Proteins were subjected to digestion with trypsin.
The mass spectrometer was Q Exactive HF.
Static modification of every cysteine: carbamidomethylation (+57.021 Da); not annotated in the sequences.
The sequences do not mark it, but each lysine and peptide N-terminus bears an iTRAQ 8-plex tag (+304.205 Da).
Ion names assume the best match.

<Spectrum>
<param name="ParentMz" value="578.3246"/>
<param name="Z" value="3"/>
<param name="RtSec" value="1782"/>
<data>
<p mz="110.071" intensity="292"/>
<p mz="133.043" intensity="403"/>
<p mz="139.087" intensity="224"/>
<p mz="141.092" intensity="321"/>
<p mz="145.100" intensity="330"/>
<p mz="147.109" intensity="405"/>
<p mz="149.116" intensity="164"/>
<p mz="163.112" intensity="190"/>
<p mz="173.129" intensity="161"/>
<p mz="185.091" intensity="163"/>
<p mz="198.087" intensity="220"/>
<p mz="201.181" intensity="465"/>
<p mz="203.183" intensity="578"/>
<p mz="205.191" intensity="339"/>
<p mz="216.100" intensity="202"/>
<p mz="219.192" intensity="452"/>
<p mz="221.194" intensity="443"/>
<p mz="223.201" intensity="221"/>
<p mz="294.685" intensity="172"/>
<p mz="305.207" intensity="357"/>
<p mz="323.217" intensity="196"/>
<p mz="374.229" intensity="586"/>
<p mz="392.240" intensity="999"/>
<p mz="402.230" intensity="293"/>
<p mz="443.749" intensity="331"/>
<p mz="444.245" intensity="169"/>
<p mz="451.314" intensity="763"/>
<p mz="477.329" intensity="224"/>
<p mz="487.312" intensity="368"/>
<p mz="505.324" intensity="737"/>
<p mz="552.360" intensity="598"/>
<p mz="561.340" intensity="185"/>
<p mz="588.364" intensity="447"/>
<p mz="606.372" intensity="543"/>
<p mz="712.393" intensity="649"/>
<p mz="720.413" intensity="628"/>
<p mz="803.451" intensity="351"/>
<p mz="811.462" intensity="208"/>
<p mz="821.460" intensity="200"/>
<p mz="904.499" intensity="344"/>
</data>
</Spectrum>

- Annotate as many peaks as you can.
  [(133.043, "imm. C(cam)"), (392.240, "b1"), (451.314, "y1"), (477.329, "a2"), (487.312, "b2-H2O"), (505.324, "b2"), (552.360, "y2"), (588.364, "b3-H2O"), (606.372, "b3"), (712.393, "y3"), (720.413, "b4"), (803.451, "b5-H2O"), (811.462, "y4"), (821.460, "b5"), (904.499, "b6-H2O")]

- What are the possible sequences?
  SITNTTVCTK (very high, 99%)